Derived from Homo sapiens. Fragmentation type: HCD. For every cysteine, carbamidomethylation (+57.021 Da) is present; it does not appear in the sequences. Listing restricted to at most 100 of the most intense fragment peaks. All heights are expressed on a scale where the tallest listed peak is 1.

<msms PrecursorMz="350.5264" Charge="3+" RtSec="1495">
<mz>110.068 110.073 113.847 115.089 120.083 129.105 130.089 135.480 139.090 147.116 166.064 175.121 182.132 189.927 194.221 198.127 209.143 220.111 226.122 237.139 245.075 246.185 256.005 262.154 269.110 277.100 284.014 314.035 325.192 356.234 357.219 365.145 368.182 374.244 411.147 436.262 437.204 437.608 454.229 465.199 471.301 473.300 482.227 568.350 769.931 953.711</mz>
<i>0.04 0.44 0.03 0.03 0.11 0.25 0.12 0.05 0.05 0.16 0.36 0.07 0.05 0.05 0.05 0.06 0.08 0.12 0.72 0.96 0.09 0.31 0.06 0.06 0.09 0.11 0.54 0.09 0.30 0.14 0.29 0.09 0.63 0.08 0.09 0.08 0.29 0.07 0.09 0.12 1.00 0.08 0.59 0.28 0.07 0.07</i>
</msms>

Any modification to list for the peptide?
None.

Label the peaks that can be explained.
147.116 is y1, 246.185 is y2, 374.244 is y3, 471.301 is y4, 568.350 is y5, 237.139 is b2, 368.182 is b3, 482.227 is b4, 129.105 is y1-H2O, 130.089 is y1-NH3, 356.234 is y3-H2O, 357.219 is y3-NH3, 110.068 is b2-H2O++, 465.199 is b4-NH3, 209.143 is a2, 454.229 is a4, 198.127 is internal-PQ-CO, 226.122 is internal-PQ, 269.110 is internal-HM, 325.192 is internal-PQV, 110.073 is immonium H

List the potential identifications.
VHMNPPQVK
ID confidence: firm

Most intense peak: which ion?
Assignment for m/z 471.301: y4, i.e. the last 4 residues (PQVK), charge 1+.

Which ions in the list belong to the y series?
y1, y2, y3, y4 and y5.